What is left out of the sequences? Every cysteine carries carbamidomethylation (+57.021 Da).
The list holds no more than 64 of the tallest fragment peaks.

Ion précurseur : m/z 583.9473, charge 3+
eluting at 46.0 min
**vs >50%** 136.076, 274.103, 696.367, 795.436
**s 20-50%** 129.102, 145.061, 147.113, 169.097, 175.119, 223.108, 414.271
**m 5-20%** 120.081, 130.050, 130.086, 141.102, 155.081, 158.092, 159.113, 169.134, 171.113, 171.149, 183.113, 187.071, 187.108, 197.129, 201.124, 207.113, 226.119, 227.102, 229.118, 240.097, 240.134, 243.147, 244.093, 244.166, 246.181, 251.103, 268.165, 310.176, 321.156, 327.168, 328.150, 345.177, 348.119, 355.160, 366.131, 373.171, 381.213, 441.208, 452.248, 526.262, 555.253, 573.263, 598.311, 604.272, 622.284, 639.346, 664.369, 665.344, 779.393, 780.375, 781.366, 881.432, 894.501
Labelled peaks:
| m/z | ion |
|---|---|
| 136.076 | immonium Y |
| 129.102 | y1-H2O |
| 414.271 | y4 |
| 147.113 | y1 |
| 130.086 | y1-NH3 |
| 268.165 | internal PAV |
| 779.393 | y7 |
| 246.181 | y2 |
| 664.369 | y6 |
| 622.284 | b5 |
| 243.147 | b2 |
| 226.119 | b2-NH3 |
| 355.160 | b3-NH3 |
| 604.272 | b5-H2O |
| 348.119 | internal SYD-H2O |
| 366.131 | internal SYD |
| 159.113 | y3(2+) |
Top hit: KNEYSVSYDSYPAVK
Reliability: almost certain
Chemical formula: C79H116N18O27
Precursor mass error: -3.2 ppm
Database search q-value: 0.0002
Species: Treponema denticola

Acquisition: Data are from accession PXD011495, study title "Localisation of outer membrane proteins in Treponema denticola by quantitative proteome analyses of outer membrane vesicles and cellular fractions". This one is from Treponema denticola ATCC 35405. Sample conditions: strain: ATCC 35405. Digested with trypsin. The data come from Q Exactive.